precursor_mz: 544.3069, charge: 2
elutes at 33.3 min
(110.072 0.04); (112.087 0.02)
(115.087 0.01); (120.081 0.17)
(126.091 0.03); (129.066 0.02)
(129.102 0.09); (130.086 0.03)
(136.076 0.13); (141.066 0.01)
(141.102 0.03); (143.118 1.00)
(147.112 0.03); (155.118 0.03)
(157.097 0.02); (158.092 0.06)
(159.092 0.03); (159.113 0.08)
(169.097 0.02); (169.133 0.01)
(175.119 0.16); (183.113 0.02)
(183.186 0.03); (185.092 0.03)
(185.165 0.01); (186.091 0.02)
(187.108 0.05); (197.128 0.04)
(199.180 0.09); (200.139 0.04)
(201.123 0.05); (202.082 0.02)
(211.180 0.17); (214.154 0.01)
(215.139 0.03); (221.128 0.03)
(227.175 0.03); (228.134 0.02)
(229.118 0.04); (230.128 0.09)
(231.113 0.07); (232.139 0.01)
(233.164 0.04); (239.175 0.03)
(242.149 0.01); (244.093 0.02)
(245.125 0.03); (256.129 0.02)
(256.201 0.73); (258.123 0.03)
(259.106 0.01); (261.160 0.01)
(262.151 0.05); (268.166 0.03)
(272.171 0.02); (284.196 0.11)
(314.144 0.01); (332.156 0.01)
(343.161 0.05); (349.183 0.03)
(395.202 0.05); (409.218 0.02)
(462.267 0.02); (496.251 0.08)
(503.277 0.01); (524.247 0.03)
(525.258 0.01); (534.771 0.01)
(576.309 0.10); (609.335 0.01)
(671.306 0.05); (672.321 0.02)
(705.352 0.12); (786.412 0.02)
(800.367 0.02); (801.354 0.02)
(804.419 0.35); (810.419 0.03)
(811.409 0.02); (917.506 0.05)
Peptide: [Carbamidomethyl]-LIVENLSSR
How sure: very likely, 85%
Runners-up: none found
Monoisotopic mass: 1086.6033 Da; Precursor mass error: -3.7 ppm; Matched intensity: 59%; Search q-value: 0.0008; Neutral mass: 1086.599 Da; Stretches of unproven order: none
Peak identities: {"y1 +R": 175.119, "y2 +S": 262.151, "y3 +S": 349.183, "y4 +L": 462.267, "y5 +N": 576.309, "y6 +E": 705.352, "y7 +V": 804.419, "y8 +I": 917.506, "b2 +[Carbamidomethyl]-LI": 284.196, "y1-NH3": 158.092, "y2-NH3": 245.125, "y3-NH3": 332.156, "y7-H2O": 786.412, "a1": 143.118, "a2": 256.201, "int(LS-H2O)": 183.113, "int(NL-CO)": 200.139, "int(LS)": 201.123, "int(NL)": 228.134, "int(VE)": 229.118, "int(EN)": 244.093, "int(VEN)": 343.161, "imm. R-NH3": 112.087}

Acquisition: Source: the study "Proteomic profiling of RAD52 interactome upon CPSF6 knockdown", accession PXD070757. Species: Homo sapiens. Digest: trypsin. Data were collected with HCD fragmentation on Q Exactive.